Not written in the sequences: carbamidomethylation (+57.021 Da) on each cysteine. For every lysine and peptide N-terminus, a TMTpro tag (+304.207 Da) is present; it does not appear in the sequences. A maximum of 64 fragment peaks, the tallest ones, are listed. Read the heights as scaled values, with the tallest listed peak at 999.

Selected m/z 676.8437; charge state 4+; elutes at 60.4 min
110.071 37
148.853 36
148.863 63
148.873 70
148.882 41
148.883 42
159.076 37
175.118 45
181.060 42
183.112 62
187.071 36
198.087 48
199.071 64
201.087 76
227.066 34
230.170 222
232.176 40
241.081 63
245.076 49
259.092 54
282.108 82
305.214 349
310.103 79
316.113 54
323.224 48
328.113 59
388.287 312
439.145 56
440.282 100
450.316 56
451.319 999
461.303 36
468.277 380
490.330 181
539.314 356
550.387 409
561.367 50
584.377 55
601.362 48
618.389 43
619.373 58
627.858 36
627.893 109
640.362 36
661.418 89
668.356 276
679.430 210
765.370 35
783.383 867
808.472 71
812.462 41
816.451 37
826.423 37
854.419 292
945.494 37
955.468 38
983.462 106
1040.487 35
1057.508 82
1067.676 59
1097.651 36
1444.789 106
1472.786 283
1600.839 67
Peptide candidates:
1. YAEDAEGKQS[Phospho]EEEVK [0.99]
Formula: C95[13C]21H186N21[15N]6O43P | Calculated monoisotopic mass: 2703.3462 Da | Precursor mass error: -0.2 ppm | Matched intensity: 75% | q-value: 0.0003 | Protein: Chromodomain-helicase-DNA-binding protein 9 (Chd9, Q8BYH8) | Residues: 644-658
Assigned peaks: y1 451.319, y2 550.387, y3 679.430, y4 808.472, b1 468.277, b2 539.314, b3 668.356, b4 783.383, b5 854.419, b6 983.462, b7 1040.487, b8 1472.786, b9 1600.839, y3-H2O 661.418, y9-H3PO4++ 812.462, b4-H2O 765.370, a1 440.282, a3 640.362, a5 826.423, a6 955.468, a8 1444.789, int(DA-CO) 159.076, int(DA) 187.071, int(AE) 201.087, int(ED-H2O) 227.066, int(EE-H2O) 241.081, int(ED) 245.076, int(EE) 259.092, int(AED) 316.113, int(GK) 490.330, int(KQ) 561.367, int(EGK-H2O) 601.362, int(GKQ) 618.389, int(EGK) 619.373, cleaved tag 305.214

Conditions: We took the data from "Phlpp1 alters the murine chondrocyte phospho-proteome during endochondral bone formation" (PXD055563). The sample was obtained from Mus musculus. Sample details: material: chondrocytes; extract: phosphopeptide enriched (Fe-NTA); fraction: 12. Protein digestion was performed with trypsin. Instrument = Orbitrap Fusion Lumos.